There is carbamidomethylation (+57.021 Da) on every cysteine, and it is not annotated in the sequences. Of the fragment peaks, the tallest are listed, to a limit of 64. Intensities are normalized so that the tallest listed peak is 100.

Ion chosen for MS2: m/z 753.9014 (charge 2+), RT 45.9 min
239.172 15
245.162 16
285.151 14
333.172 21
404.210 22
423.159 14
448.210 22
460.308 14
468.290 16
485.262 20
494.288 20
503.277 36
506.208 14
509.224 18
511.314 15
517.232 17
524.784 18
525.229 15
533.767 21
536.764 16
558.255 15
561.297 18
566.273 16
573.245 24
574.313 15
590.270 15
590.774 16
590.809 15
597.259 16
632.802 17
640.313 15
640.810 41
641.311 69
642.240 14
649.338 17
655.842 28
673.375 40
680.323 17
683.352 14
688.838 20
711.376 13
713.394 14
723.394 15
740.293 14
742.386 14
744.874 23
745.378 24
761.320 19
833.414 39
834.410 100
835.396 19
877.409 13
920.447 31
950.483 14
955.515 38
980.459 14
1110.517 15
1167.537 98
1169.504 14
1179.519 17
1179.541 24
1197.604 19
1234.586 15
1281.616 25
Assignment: ILLGNYCVAVADAK
P(correct): 0.90
Calculated monoisotopic mass: 1505.7912 Da
Matched intensity: 38%
Precursor neutral mass: 1505.788 Da
Cleavage: one end was not made by the enzyme
Residues whose order the peaks leave open: D12-K14
Identified fragments:
834.410,b7
1167.537,y11
640.810,y12(2+)
673.375,y7
833.414,y8
503.277,y5
745.378,precursor-17(2+)
404.210,y4
333.172,y3
485.262,y5-18
494.288,b5-17
688.838,y13-17(2+)
574.313,y6
511.314,b5
1110.517,y10
285.151,int LGN

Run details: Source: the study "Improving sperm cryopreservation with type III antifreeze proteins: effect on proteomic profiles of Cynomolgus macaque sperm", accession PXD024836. The sample: organism: Macaca fascicularis; material: sperm. Digestion of the proteins employed trypsin. Acquisition was done on timsTOF Pro.